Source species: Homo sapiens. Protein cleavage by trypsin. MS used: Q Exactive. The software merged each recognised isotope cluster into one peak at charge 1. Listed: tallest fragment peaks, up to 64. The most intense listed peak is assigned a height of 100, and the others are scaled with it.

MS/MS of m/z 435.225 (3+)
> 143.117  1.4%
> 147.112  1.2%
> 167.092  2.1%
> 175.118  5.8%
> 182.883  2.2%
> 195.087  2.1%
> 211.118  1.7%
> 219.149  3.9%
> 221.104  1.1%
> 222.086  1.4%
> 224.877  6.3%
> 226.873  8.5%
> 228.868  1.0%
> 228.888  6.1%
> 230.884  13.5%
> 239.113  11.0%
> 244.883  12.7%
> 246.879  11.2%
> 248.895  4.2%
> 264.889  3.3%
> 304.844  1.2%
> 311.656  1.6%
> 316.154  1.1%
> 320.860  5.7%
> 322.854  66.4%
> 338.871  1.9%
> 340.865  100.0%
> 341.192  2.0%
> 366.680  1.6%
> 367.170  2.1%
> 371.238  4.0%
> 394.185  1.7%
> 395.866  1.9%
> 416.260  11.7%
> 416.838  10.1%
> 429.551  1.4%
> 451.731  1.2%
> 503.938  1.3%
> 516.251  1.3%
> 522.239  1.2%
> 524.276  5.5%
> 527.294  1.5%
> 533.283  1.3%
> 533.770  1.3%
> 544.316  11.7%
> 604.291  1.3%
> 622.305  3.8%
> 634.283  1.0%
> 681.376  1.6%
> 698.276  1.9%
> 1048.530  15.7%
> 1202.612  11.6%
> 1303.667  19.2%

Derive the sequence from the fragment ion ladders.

With m/z 435.225 and charge 3+, the precursor has a neutral mass of 1302.653 Da.

y ladder as read from the C-terminus, with water plus a proton (19.018) as the base:
y1 175.118: +156.100 = R
y? 416.260: +241.142 = possibly L/I + Q (order not shown)
y? 544.316: +128.056 = Q
y? 681.376: +137.060 = H
y? 1202.612: +521.236 = an unresolved gap
Taking the last y ion from MH+ leaves 101.05 = T

b fragments, read from the N-terminus, starting with one proton (1.007):
b2 239.113: +238.106 = possibly H + T (order not shown)
b3 367.170: +128.057 = Q

Between the cleavages of b 239.113 and y 1202.612, by the precursor mass: 137.06 = H
Between the cleavages of b 367.170 and y 681.376, by the precursor mass: 256.12 = a gap consistent with Q + Q

These steps get as far as THQ<gap 256.12>HQ<gap 241.142>R, leaving the gaps open.

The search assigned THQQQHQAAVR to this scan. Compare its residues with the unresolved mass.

- QQ: calculated 256.117, observed 256.12
- AAV: calculated 241.143, observed 241.142
Peptide mass: 1302.654 Da (calculated).

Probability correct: 99%
Fragment ions:
m/z 1048.530: y9-NH3
m/z 544.316: y5
m/z 416.260: y4
m/z 1202.612: y10
m/z 239.113: b2
m/z 175.118: y1
m/z 367.170: b3
m/z 341.192: y6 2+
m/z 394.185: int. HQQ
m/z 211.118: a2
m/z 681.376: y6
m/z 527.294: y5-NH3
m/z 429.551: precursor-NH3 3+
m/z 533.283: y9 2+
m/z 522.239: int. HQQQ
m/z 221.104: b2-H2O